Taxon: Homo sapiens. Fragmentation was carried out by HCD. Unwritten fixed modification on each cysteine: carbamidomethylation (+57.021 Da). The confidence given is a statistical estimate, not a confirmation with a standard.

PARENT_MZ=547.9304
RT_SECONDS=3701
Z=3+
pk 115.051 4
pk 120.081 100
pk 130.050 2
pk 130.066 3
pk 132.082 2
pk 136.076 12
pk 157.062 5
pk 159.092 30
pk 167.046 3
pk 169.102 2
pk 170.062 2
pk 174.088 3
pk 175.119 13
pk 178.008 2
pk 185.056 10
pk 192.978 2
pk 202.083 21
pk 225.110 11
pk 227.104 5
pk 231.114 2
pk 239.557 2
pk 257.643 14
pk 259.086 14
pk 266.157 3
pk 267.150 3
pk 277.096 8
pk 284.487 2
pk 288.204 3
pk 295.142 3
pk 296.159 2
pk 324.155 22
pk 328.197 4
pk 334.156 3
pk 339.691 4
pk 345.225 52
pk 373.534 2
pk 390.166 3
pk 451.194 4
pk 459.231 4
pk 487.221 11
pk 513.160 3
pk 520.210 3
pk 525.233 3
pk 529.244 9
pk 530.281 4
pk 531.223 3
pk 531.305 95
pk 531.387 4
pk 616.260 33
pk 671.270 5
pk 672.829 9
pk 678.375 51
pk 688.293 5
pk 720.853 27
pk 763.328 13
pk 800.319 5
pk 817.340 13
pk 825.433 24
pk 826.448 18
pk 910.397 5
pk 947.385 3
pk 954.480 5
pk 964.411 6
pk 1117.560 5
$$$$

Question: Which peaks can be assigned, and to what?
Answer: 175.119: y1+, 288.204: y2+, 345.225: y3+, 531.305: y4+, 266.157: y4++, 678.375: y5+, 339.691: y5++, 954.480: y7+, 1117.560: y8+, 720.853: y11++, 202.083: b2+, 525.233: b5+, 688.293: b6+, 817.340: b7+, 964.411: b8+, 328.197: y3-NH3+, 257.643: y4-NH3++, 185.056: b2-NH3+, 671.270: b6-NH3+, 800.319: b7-NH3+, 947.385: b8-NH3+, 174.088: a2+, 227.104: int(PE), 267.150: int(FF-CO), 295.142: int(FF), 324.155: int(PPE), 334.156: int(FW), 390.166: int(PEY), 487.221: int(PPEY), 616.260: int(PPEYE), 763.328: int(PPEYEF), 120.081: imm. F, 136.076: imm. Y, 159.092: imm. W

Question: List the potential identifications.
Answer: {"SNPPEYEFFWGLR": "99%"}

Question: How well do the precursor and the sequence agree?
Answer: Theoretical m/z = 547.9281, thus error = +4.3 ppm.